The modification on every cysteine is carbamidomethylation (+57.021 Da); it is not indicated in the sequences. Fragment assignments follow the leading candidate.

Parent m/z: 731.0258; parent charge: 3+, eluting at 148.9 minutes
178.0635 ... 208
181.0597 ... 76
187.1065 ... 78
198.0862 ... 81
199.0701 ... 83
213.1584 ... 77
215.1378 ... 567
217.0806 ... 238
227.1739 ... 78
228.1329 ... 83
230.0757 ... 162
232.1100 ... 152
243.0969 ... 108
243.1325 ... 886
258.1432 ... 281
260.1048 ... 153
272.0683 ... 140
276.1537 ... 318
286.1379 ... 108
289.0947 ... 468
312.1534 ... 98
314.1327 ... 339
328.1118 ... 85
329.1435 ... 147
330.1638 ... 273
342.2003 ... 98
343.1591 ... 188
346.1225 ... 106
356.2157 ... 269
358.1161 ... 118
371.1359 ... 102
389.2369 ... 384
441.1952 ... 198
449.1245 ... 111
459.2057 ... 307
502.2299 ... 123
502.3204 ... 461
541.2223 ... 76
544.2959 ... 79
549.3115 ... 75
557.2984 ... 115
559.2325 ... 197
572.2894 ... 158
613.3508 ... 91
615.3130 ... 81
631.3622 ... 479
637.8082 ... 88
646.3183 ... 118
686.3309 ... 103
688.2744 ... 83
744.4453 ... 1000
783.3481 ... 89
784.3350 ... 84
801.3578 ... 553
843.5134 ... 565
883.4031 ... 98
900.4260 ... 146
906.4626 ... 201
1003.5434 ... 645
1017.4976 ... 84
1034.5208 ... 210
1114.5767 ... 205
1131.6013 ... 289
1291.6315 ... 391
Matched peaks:
  199.07 int. ES-H2O
  213.16 int. VL
  215.14 a2
  217.08 int. ES
  227.17 int. LL
  228.13 int. LN
  230.08 int. ND
  232.11 int. VC-CO
  243.13 b2
  258.14 y2-H2O
  260.10 int. VC
  276.15 y2
  289.09 int. CQ
  312.15 b3-H2O
  328.11 int. ESE-H2O
  329.14 int. NDV
  330.16 b3
  342.20 int. VLE
  343.16 int. LND
  346.12 int. ESE
  356.22 int. LEL
  389.24 y3
  441.20 b4-H2O
  449.12 int. CQC
  459.21 b4
  502.23 int. CVLE
  502.32 y4
  544.30 a5
  557.30 y9-H2O++
  572.29 b5
  613.35 y5-H2O
  631.36 y5
  637.81 y10-NH3++
  646.32 y10++
  686.33 b6
  744.45 y6
  783.35 b7-H2O
  784.34 b7-NH3
  801.36 b7
  843.51 y7
  883.40 b8-NH3
  900.43 b8
  1003.54 y8
  1114.58 y9-NH3
  1131.60 y9
  1291.63 y10
Rank 1: IESELNDVCQCVLELLEK
Probability: 0.99
PTMs: only the fixed ones
Calculated mass: 2190.0548 Da
Bond coverage: 15 of 17
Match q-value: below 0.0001
Observed mass: 2190.056 Da

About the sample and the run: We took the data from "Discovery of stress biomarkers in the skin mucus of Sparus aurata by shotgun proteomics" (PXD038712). The sample derives from Sparus aurata. Experimental condition: material: skin mucus; treatment: hypoxia. Digest: trypsin. The experiment used Q Exactive as its mass spectrometer.